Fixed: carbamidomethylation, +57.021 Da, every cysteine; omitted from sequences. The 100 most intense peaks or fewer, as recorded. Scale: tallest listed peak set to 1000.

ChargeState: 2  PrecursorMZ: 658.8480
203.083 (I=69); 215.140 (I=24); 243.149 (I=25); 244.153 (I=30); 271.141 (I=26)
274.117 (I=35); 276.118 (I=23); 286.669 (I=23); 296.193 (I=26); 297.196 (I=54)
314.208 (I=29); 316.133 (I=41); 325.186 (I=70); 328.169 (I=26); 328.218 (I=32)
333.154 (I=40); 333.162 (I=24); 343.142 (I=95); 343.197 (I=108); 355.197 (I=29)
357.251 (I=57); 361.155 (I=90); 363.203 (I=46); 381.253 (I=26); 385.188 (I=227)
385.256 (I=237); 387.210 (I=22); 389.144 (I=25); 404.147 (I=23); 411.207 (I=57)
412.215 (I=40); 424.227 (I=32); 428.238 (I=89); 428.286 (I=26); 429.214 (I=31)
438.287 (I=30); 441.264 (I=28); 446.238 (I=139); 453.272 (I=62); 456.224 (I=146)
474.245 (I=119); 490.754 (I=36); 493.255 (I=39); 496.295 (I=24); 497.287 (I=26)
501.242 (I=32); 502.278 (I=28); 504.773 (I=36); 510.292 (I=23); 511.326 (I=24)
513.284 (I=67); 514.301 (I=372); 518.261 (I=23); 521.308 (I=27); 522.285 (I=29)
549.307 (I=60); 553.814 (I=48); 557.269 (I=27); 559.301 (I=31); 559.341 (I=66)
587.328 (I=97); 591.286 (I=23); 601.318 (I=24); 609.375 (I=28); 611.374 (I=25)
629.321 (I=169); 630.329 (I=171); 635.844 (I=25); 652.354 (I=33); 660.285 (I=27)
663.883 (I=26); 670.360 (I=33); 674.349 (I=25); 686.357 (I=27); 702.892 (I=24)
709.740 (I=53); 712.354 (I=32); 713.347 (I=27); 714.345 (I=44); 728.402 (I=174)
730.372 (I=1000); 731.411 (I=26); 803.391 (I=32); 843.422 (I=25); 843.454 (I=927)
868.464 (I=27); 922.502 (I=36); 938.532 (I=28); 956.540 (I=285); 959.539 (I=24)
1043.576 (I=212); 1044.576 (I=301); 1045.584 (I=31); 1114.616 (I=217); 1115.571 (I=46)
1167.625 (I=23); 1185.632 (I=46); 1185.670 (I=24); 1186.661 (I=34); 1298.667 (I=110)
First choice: MAASLLTDEPLR, 0.99
Modifications: none | Bonds covered: 9 of 11 | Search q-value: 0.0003 | Precursor neutral mass: 1315.681 Da | Peptide ends: one end was not made by the enzyme
Fragment matches: 203.083 b2 | 215.140 LT internal | 274.117 b3 | 314.208 SLL internal | 343.142 b4-H2O | 343.197 AASL internal | 361.155 b4 | 385.256 y3 | 456.224 b5-H2O | 474.245 b5 | 496.295 y4-H2O | 513.284 y9-H2O^2 | 514.301 y4 | 522.285 y9^2 | 587.328 b6 | 629.321 y5 | 670.360 b7-H2O | 712.354 y6-H2O | 713.347 y6-NH3 | 730.372 y6 | 803.391 b8 | 843.454 y7 | 938.532 y8-H2O | 956.540 y8 | 1043.576 y9 | 1114.616 y10 | 1167.625 y11-H2O | 1185.632 y11

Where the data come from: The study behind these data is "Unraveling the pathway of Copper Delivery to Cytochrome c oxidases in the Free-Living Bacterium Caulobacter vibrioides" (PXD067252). The sample comes from Caulobacter vibrioides NA1000. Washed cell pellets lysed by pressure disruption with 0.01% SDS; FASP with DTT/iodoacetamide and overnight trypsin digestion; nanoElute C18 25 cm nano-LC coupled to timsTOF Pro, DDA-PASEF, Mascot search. Recorded for this sample: strain: NA1000; material: whole cells. Proteins were cut into peptides with trypsin. Data were collected on timsTOF Pro.